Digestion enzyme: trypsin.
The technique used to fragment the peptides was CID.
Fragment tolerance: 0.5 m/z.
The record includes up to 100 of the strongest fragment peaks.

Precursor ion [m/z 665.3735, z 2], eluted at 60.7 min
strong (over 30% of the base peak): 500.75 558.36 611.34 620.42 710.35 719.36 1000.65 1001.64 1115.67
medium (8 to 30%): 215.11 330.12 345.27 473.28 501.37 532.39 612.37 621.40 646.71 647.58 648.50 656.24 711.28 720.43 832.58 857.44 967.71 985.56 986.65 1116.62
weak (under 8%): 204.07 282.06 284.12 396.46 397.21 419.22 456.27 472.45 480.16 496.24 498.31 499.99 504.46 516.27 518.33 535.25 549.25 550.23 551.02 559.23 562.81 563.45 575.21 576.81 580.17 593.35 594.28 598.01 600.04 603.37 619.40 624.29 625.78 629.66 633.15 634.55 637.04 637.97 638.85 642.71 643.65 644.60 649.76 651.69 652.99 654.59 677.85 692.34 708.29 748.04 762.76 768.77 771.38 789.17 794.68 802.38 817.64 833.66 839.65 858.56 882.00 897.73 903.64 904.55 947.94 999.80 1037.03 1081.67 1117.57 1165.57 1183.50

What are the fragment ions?
345.27 y3 +PTK | 473.28 y4 +Q | 620.42 y5 +F | 719.36 y6 +V | 832.58 y7 +L | 1000.65 y9 +PA | 500.75 y9++ | 1115.67 y10 +D | 558.36 y10++ | 215.11 b2 +TL | 330.12 b3 +D | 498.31 b5 +PA | 611.34 b6 +L | 710.35 b7 +V | 857.44 b8 +F | 985.56 b9 +Q | 456.27 y4-NH3 | 603.37 y5-NH3 | 480.16 b5-H2O | 593.35 b6-H2O | 692.34 b7-H2O | 656.24 precursor-H2O++ | 612.37 b6 M+1 | 621.40 y5 M+1 | 711.28 b7 M+1 | 720.43 y6 M+1 | 833.66 y7 M+1 | 858.56 b8 M+1 | 986.65 b9 M+1 | 1001.64 y9 M+1 | 1116.62 y10 M+1

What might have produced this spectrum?
TLDPALVFQPTK
Chance of being right: 99%

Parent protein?
NHL repeat-containing protein (SAMN02745229_03861, A0A1M6F7A3, Butyrivibrio fibrisolvens), residues 162 to 173.

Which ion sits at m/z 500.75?
You are looking at y9++ at m/z 500.75, which corresponds to the last 9 residues (PALVFQPTK), charge 2+.

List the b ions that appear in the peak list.
b2, b3, b5, b6, b7, b8 and b9.